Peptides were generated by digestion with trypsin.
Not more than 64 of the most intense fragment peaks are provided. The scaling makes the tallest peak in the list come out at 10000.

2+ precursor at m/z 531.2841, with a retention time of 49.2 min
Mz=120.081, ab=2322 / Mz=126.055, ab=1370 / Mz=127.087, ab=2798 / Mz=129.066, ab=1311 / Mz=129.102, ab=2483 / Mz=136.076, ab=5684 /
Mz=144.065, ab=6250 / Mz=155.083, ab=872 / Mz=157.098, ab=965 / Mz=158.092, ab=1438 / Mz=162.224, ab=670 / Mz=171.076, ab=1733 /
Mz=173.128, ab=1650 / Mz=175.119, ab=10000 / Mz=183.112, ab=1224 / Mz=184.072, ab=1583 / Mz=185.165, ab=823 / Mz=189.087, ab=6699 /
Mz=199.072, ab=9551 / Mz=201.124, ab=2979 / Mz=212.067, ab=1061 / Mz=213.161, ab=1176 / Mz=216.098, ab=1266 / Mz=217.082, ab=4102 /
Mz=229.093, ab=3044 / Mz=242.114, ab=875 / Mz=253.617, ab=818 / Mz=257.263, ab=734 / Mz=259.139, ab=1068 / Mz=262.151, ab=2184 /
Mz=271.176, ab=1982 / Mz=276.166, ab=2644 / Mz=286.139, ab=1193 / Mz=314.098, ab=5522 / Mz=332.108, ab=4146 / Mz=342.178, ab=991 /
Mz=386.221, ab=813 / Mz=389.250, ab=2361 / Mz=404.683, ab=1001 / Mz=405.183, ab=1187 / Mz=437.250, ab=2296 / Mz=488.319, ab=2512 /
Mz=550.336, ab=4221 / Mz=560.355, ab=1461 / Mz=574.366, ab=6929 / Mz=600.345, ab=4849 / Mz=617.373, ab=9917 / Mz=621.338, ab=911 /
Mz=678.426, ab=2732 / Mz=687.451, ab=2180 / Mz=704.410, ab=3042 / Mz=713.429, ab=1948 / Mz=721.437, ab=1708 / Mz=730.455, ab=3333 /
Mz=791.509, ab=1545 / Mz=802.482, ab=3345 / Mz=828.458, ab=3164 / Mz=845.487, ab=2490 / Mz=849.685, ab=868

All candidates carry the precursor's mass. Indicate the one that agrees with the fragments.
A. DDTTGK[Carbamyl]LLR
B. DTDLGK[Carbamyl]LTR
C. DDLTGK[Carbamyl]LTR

B, DTDLGK[Carbamyl]LTR. The number of matched b and y ions is 3 for A, 9 for B and 5 for C.

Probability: 90%
Identified fragments: 175.119 is y1, 617.373 is y5, 199.072 is b2-H2O, 189.087 is a2, 314.098 is b3-H2O, 600.345 is y5-NH3, 332.108 is b3, 217.082 is b2, 730.455 is y6, 828.458 is y7-NH3, 276.166 is y2, 845.487 is y7, 389.250 is y3, 713.429 is y6-NH3, 560.355 is y4, 158.092 is y1-NH3, 286.139 is int. DLG, 259.139 is y2-NH3